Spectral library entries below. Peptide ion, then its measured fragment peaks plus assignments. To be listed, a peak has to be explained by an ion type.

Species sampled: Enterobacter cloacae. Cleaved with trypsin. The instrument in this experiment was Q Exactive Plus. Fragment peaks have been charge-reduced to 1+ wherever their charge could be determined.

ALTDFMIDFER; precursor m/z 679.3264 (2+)
102.055=5 imm. E,
120.081=36 imm. F,
157.134=100 a2,
158.093=3 y1-NH3,
175.119=32 y1,
185.129=60 b2,
187.145=4 internal-LT-CO,
189.087=6 internal-TD-CO,
197.129=3 internal-LT-H2O,
199.071=4 internal-TD-H2O,
215.139=6 internal-LT,
217.082=16 internal-TD,
235.107=5 internal-DF-CO,
251.122=6 internal-FM-CO,
263.103=7 internal-DF,
268.165=4 b3-H2O,
279.116=5 internal-FM,
286.175=12 b3,
304.161=5 y2,
346.139=4 internal-TDF-H2O,
364.150=21 internal-TDF,
383.193=7 b4-H2O,
394.144=4 internal-DFM,
451.230=48 y3,
495.191=4 internal-TDFM,
530.264=6 b5-H2O,
566.257=48 y4,
661.301=7 b6-H2O,
810.381=90 y6,
957.451=86 y7,
1072.477=62 y8,
1155.513=9 y9-H2O,
1173.524=98 y9,
1268.599=4 y10-H2O
Estimated probability: 0.99

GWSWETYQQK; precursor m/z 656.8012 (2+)
101.072=44 imm. Q,
129.103=55 y1-H2O,
130.086=21 y1-NH3,
136.076=55 imm. Y,
147.113=46 y1,
159.092=47 imm. W,
216.114=99 a2,
244.110=90 b2,
258.145=19 y2-NH3,
275.172=23 y2,
331.141=19 b3,
385.219=18 y3-H2O,
386.204=26 y3-NH3,
403.230=18 y3,
566.296=32 y4,
667.344=71 y5,
778.369=51 y6-H2O,
796.385=85 y6,
965.435=23 y7-NH3,
982.463=53 y7,
1069.497=100 y8
Estimated probability: 0.99

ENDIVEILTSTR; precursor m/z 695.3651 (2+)
175.119=10 y1,
201.124=6 internal-DI-CO,
226.083=16 b2-H2O,
229.118=7 internal-DI,
230.077=3 internal-ND,
244.093=5 b2,
276.167=3 y2,
341.110=36 b3-H2O,
342.203=4 internal-IVE,
343.162=3 internal-NDI,
359.121=32 b3,
363.200=8 y3,
444.210=5 a4,
454.194=12 b4-H2O,
464.247=20 y4,
472.203=7 b4,
553.263=4 b5-H2O,
571.275=2 b5,
577.332=32 y5,
682.305=3 b6-H2O,
690.416=32 y6,
700.315=2 b6,
801.448=6 y7-H2O,
819.459=80 y7,
900.515=3 y8-H2O,
918.527=100 y8,
1031.610=15 y9,
1146.639=17 y10
Estimated probability: 0.99

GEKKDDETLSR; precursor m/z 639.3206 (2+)
175.120=9 y1,
315.169=1 b3,
409.186=1 y7-H2O²⁺,
476.286=2 y4,
482.244=4 y8²⁺,
537.782=2 y9-NH3²⁺,
601.804=2 y10-H2O²⁺,
720.354=6 y6,
835.381=22 y7,
963.473=21 y8,
1091.573=29 y9,
1277.644=100 prec
Estimated probability: 0.99